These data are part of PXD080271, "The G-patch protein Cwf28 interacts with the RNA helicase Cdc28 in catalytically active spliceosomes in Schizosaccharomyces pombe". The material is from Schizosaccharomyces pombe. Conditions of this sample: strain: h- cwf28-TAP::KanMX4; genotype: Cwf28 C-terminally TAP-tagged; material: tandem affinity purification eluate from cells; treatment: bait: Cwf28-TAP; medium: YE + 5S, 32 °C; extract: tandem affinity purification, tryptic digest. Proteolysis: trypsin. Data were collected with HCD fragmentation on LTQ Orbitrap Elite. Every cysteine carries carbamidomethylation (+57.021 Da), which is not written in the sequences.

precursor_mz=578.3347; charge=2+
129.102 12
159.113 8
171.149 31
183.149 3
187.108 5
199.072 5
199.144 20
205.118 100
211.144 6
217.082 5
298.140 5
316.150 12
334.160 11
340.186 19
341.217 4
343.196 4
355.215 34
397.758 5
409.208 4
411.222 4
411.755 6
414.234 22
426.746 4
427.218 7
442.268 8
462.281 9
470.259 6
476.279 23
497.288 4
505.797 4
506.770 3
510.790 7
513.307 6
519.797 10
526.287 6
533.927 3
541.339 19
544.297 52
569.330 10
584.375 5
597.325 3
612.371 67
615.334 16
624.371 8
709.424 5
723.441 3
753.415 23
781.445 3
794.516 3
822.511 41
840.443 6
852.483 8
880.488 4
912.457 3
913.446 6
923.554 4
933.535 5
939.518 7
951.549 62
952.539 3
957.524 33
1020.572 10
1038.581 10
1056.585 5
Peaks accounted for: 205.118 (y2), 612.371 (b6), 951.549 (b9), 544.297 (y5), 822.511 (b8), 355.215 (b7(2+)), 957.524 (y9), 171.149 (a2), 476.279 (b9(2+)), 414.234 (internal KDVA), 199.144 (b2), 340.186 (internal PLE), 541.339 (b5), 615.334 (y6), 316.150 (y3-H2O), 334.160 (y3), 519.797 (b10(2+)), 569.330 (parent-H2O(2+)), 1038.581 (b10), 1020.572 (b10-H2O), 442.268 (b4), 939.518 (y9-H2O), 510.790 (b10-H2O(2+)), 427.218 (internal PLES), 411.755 (b8(2+)), 211.144 (internal PL), 526.287 (y5-H2O), 470.259 (y9-H2O(2+)), 187.108 (y2-H2O), 709.424 (b7), 217.082 (internal ES), 1056.585 (y10), 933.535 (b9-H2O), 199.072 (internal ES-H2O), 584.375 (a6), 343.196 (internal VKD), 411.222 (internal APLE), 923.554 (a9), 794.516 (a8), 183.149 (internal PL-CO), 597.325 (y6-H2O)
Top candidate: VVKDVAPLESV (very high)
Molecular formula: C52H90N12O17; Theoretical neutral mass: 1154.6547 Da; Matched intensity: 84%; Backbone bonds with an ion: 9 of 10; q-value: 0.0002; Protein: Small ribosomal subunit protein eS1B (rps102, O94438); Protein positions: 242-252; Species: Schizosaccharomyces pombe